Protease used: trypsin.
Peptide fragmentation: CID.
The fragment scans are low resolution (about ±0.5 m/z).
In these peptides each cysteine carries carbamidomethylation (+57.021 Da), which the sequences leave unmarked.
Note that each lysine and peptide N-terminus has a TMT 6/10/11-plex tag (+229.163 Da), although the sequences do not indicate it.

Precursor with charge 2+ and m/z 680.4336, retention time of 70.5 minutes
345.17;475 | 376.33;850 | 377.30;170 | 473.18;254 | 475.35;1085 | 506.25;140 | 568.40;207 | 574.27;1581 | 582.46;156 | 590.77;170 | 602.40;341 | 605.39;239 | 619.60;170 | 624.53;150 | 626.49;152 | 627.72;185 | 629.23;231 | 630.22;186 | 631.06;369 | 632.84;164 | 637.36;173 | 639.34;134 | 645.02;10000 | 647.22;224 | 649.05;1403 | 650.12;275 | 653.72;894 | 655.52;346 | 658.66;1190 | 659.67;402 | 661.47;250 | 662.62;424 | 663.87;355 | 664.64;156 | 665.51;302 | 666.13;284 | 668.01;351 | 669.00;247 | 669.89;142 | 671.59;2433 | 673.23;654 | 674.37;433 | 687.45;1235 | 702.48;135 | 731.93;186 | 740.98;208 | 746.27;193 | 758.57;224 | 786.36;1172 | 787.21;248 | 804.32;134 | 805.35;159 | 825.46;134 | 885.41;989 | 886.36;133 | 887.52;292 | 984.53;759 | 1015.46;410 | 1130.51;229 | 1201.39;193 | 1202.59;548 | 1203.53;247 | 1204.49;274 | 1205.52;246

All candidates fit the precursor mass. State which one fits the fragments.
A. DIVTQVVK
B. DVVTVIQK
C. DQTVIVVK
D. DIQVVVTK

C

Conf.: near certain
Assigned peaks: 345.17: b1+, 376.33: y1+, 377.30: y1+ iso1, 473.18: b2+, 475.35: y2+, 574.27: b3+ or y3+, 671.59: p-H2O++, 673.23: b4+, 687.45: y4+, 786.36: b5+ or y5+, 885.41: b6+, 886.36: b6+ iso1, 887.52: y6+, 984.53: b7+, 1015.46: y7+